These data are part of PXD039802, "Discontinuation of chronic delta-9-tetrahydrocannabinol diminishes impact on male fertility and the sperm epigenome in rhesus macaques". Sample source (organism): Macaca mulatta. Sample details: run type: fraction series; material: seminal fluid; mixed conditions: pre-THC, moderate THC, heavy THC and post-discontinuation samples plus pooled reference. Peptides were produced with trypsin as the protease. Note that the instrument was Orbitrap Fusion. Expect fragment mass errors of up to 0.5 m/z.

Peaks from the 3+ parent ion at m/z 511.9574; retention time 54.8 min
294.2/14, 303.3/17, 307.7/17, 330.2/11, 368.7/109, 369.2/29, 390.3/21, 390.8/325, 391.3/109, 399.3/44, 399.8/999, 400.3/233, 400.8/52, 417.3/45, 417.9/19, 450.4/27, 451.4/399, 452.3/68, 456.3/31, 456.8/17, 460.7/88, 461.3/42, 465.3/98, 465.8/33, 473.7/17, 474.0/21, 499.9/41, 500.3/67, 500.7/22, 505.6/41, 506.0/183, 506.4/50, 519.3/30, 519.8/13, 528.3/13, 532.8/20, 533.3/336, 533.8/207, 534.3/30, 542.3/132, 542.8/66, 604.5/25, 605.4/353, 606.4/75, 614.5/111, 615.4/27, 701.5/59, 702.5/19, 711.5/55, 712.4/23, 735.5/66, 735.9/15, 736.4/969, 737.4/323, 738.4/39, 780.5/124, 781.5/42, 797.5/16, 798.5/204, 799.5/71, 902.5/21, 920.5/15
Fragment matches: 399.8 -> y4 2+, 736.4 -> b4, 451.4 -> y1, 605.4 -> b3, 533.3 -> b7-H2O 2+, 390.8 -> y4-H2O 2+, 737.4 -> b4 M+1, 798.5 -> y4, 506.0 -> precursor-H2O 3+, 542.3 -> b7 2+, 780.5 -> y4-H2O, 614.5 -> y2, 368.7 -> b4 2+, 465.3 -> y5 2+, 460.7 -> b6 2+, 606.4 -> b3 M+1, 799.5 -> y4 M+1, 452.3 -> y1 M+1, 701.5 -> y3, 417.3 -> b5 2+, 615.4 -> y2 M+1, 902.5 -> b6-H2O, 702.5 -> y3 M+1, 920.5 -> b6
Possible peptides:
1. [TMTpro]-ATQMPSYK[TMTpro] (0.99)
Monoisotopic mass: 1532.8518 Da
Backbone bonds with an ion: 5 of 7
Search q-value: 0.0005
Measured neutral mass: 1532.850 Da
Order not shown by the fragments: A1-Q3